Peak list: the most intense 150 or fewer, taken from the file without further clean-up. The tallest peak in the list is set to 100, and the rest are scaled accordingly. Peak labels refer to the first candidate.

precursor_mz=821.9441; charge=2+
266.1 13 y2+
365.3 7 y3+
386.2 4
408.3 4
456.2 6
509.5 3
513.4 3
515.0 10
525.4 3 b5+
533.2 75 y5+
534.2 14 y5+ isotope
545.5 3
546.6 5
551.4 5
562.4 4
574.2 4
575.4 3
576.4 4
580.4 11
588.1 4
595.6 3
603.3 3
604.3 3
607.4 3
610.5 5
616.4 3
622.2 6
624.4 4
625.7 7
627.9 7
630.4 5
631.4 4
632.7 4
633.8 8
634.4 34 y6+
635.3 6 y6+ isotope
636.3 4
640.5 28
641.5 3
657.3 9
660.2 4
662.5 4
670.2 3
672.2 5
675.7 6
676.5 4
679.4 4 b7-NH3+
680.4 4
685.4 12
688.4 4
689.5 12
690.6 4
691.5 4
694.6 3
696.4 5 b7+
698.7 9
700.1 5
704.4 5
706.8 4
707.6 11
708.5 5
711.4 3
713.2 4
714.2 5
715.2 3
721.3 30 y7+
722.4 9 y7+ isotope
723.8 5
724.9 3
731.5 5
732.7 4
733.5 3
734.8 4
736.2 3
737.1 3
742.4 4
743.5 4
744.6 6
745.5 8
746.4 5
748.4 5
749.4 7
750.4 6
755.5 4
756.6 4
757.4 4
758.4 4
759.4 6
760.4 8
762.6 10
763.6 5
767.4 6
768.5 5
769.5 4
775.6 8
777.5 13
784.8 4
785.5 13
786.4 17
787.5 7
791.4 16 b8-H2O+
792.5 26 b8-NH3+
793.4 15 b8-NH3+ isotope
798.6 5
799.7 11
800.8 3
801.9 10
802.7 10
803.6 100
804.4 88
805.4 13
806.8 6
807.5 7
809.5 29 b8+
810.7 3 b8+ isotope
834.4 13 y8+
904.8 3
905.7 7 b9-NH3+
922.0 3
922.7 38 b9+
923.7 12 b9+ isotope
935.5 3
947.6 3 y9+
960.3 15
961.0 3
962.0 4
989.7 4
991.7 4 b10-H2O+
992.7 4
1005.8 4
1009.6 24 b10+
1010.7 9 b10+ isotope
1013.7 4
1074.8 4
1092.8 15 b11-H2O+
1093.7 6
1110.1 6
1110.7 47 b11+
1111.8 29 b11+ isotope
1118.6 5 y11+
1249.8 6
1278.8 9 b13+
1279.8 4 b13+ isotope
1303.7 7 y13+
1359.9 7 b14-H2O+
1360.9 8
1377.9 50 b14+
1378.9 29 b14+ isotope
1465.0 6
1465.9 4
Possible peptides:
1. LIIGQNGILSTPAVSC(cam) (prob. 0.99)
Elemental formula: C71H123N19O23S; Theoretical neutral mass: 1641.8760 Da; Mass error: -1.4 ppm; Intensity explained: 42%; Bond coverage: 9 of 15; Protein: Phosphoglucomutase-like protein 5 (PGM5, Q15124); Species: Homo sapiens; Observed mass: 1641.874 Da; Cleavage: one end was not made by the enzyme

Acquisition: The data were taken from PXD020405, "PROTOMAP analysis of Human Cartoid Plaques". Taxonomy: Homo sapiens. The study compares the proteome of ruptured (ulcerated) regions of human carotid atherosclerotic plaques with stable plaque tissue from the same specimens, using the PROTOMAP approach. Cleavage enzyme: trypsin. These are CID spectra. Fragment masses are of low resolution, good to about 0.5 m/z.